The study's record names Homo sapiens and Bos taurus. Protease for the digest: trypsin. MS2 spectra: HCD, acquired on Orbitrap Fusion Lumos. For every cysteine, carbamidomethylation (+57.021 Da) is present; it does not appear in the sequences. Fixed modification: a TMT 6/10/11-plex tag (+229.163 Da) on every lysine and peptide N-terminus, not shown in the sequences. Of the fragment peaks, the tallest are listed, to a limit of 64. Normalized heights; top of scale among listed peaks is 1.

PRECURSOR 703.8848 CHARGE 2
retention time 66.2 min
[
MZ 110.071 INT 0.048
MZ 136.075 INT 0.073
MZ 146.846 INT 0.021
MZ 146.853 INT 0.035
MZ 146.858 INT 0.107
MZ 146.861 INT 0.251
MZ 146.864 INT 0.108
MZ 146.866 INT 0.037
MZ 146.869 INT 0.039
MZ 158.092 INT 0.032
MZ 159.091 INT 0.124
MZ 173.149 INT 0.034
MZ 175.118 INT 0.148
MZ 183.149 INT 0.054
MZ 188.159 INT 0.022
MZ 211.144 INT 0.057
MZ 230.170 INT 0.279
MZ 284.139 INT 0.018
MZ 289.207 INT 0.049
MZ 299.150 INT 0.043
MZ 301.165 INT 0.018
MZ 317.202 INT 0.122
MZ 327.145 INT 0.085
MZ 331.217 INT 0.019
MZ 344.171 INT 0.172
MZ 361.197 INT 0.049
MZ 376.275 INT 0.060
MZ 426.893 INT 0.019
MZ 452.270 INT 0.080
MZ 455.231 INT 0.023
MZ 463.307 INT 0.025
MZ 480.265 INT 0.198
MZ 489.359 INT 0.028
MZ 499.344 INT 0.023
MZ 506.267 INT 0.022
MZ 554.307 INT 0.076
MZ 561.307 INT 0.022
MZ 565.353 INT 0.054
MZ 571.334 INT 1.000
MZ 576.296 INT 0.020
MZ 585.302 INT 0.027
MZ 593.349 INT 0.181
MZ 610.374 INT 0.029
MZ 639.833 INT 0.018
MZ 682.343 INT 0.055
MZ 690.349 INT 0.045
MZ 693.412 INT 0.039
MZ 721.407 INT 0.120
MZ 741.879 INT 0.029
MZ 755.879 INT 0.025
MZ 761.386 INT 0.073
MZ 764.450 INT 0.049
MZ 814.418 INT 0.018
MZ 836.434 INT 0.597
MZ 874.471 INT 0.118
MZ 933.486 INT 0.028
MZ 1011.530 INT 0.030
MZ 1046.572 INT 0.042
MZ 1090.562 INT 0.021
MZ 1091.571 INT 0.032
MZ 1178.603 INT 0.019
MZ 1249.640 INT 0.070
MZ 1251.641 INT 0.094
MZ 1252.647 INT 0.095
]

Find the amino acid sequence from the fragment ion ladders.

The uncharged mass of the precursor at m/z 703.8848 (2+) is 1405.755 Da.

y ions, from the C-terminus, starting at water plus a proton (19.018):
y1 175.118: +156.100 = R
y2 361.197: +186.079 = W
y4 571.334: +210.137 = a mass that would fit L/I + P
y6 814.418: +243.084 = a mass that would fit D + Q, or E + N, or G + W
y8 1090.562: +276.144 = a mass that would fit L/I + Y
Beyond the last y ion, up to the whole peptide (MH+): 316.20 = S with the terminal +229.16

b series, read from the N-terminus, beginning at a proton (1.007):
b1 317.202: +316.195 = S with the terminal +229.16
b2 480.265: +163.063 = Y
b3 593.349: +113.084 = L/I
b4 721.407: +128.058 = Q
b5 836.434: +115.027 = D
b6 933.486: +97.052 = P
b7 1046.572: +113.086 = L/I
Spacing between the final b ion and MH+ minus water: 342.18 = a mass that would fit R + W

The spectrum is assigned to SYLQDPIWR, calculated mass 1405.756 Da. The ladders do not distinguish L from I.

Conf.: 0.99
Annotation: 136.075 = Imm-Y; 158.092 = y1-NH3; 159.091 = Imm-W; 175.118 = y1; 183.149 = int(PI-CO); 211.144 = int(PI); 230.170 = whole tag; 289.207 = a1; 317.202 = b1; 344.171 = y2-NH3; 361.197 = y2; 452.270 = a2; 480.265 = b2; 554.307 = y4-NH3; 565.353 = a3; 571.334 = y4; 593.349 = b3; 693.412 = a4; 721.407 = b4; 814.418 = y6; 836.434 = b5; 933.486 = b6; 1046.572 = b7; 1090.562 = y8